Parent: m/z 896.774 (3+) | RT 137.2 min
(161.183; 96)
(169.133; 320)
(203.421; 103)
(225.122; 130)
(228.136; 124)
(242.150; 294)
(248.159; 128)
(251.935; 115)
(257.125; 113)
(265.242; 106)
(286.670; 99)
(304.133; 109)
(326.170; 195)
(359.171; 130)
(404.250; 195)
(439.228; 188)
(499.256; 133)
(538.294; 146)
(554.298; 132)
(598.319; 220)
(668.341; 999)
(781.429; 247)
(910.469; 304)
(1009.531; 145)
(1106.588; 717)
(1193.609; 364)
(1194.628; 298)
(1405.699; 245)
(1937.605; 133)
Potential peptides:
1. LQAGTC[+57.0215]FINNYNVSPVELPFGGYK (strong)
Matched intensity: 58%
Bonds covered: 7 of 23
From protein: 4-trimethylaminobutyraldehyde dehydrogenase (ALDH9A1, P49189)
Position in protein: 438-461
Species: Homo sapiens
Peak annotations: 668.341 (y6) | 781.429 (y7 +L) | 910.469 (y8 +E) | 1009.531 (y9 +V) | 1106.588 (y10 +P) | 1193.609 (y11 +S) | 242.150 (b2 +LQ) | 225.122 (b2-NH3) | 228.136 (internal-IN) | 257.125 (internal-QAG) | 326.170 (internal-PVE) | 359.171 (internal-PFGG)

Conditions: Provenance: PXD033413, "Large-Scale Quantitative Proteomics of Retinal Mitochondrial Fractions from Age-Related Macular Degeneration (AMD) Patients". Sample: Homo sapiens. Conditions of this sample: material: retinal pigment epithelium, organelle-enriched fraction; clinical group: early AMD (Minnesota Grading System stage 2). Enzymatic digestion was performed using trypsin. Instrument of acquisition: Orbitrap Fusion Lumos.